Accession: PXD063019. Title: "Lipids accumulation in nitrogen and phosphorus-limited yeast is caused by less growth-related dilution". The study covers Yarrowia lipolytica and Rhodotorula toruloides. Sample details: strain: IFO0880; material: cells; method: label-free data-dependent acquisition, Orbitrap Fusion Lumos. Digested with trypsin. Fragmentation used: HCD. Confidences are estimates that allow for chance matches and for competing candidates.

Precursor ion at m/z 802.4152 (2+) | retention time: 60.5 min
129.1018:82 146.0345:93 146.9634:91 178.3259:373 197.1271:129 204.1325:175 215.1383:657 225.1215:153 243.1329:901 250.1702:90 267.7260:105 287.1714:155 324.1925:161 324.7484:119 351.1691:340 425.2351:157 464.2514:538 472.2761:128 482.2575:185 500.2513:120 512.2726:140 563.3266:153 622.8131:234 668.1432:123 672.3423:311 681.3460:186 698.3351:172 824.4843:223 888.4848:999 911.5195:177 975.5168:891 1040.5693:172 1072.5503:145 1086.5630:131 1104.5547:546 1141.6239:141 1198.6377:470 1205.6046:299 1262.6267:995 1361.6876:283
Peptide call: ELVGTESPDLVIM[Oxidation]GK, probability 99%
Monoisotopic mass: 1602.8175 Da
Precursor mass error: -1.0 ppm
Cleavages seen: 10 of 14
Stretches of unproven order: E1-L2, P8-L10, G14-K15
What each peak is: {"129.1018": "y1-H2O", "204.1325": "y2", "215.1383": "a2", "225.1215": "b2-H2O", "243.1329": "b2", "287.1714": "y3-CH4SO", "324.1925": "b3-H2O", "351.1691": "y3", "425.2351": "int PDLV", "464.2514": "y4", "482.2575": "b5-H2O", "563.3266": "y5", "622.8131": "y12-H2O++", "672.3423": "y13-H2O++", "681.3460": "y13++", "698.3351": "b7-H2O", "824.4843": "y8-CH4SO", "888.4848": "y8", "911.5195": "y9-CH4SO", "975.5168": "y9", "1104.5547": "y10", "1205.6046": "y11", "1262.6267": "y12", "1361.6876": "y13"}